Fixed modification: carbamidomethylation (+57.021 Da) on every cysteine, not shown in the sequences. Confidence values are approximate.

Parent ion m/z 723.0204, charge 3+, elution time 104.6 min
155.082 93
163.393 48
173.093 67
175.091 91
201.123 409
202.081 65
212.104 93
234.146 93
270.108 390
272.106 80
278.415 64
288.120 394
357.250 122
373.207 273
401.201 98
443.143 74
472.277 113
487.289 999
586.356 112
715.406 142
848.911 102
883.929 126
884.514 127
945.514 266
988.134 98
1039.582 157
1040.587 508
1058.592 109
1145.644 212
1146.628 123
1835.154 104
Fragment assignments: y8 at 945.51, y9 at 1058.59, y10 at 1145.64, y16++ at 883.93, b2 at 173.09, b3 at 288.12, b4 at 401.20, y9-H2O at 1040.59, b2-H2O at 155.08, b3-H2O at 270.11, a4 at 373.21
Call: ATDIASM(+15.99)MNASIEQSQGLRK
Probability: 45%
Lower-ranked matches: ATDIASMM(+15.99)NASIEQSQGLRK 40%
Positional isomers that this scan does not fully resolve.

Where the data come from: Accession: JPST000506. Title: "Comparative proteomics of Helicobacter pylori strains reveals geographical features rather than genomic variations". Sample conditions: organism: Helicobacter pylori. Protease used: trypsin.